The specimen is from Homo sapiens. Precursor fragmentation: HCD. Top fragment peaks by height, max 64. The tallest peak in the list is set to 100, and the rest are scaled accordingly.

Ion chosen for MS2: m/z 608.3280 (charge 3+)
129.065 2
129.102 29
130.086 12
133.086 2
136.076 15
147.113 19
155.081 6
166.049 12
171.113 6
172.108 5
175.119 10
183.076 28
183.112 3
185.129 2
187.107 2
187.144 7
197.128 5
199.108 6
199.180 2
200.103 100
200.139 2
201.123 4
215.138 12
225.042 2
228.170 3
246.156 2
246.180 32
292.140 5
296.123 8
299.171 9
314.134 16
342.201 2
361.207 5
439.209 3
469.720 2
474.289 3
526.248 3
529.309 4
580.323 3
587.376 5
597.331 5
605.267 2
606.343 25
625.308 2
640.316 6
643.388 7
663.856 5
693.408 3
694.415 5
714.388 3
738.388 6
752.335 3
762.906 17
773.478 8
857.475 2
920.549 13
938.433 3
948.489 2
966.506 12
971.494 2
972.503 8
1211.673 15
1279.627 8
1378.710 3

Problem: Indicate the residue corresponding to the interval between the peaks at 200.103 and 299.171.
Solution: The spacing of 99.068 matches valine (V), whose residue mass is 99.068.

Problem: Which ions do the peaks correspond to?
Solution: 147.113 -> y1+, 246.180 -> y2+, 361.207 -> y3+, 474.289 -> y4+, 587.376 -> y5+, 773.478 -> y7+, 920.549 -> y8+, 529.309 -> y9++, 1211.673 -> y11+, 606.343 -> y11++, 663.856 -> y12++, 714.388 -> y13++, 762.906 -> y14++, 200.103 -> b2+, 299.171 -> b3+, 129.102 -> y1-H2O+, 130.086 -> y1-NH3+, 228.170 -> y2-H2O+, 597.331 -> y11-H2O++, 183.076 -> b2-NH3+, 172.108 -> a2+, 155.081 -> internal-PG, 171.113 -> internal-PT-CO, 187.107 -> internal-SV, 197.128 -> internal-VP, 199.108 -> internal-PT, 292.140 -> internal-PGH, 296.123 -> internal-PTD-H2O, 314.134 -> internal-PTD, 342.201 -> internal-LLD, 439.209 -> internal-PGHF, 605.267 -> internal-PTDPGH, 625.308 -> internal-PGHFSV

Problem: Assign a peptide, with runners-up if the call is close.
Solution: {"AQVPTDPGHFSVLLDVK": "99%"}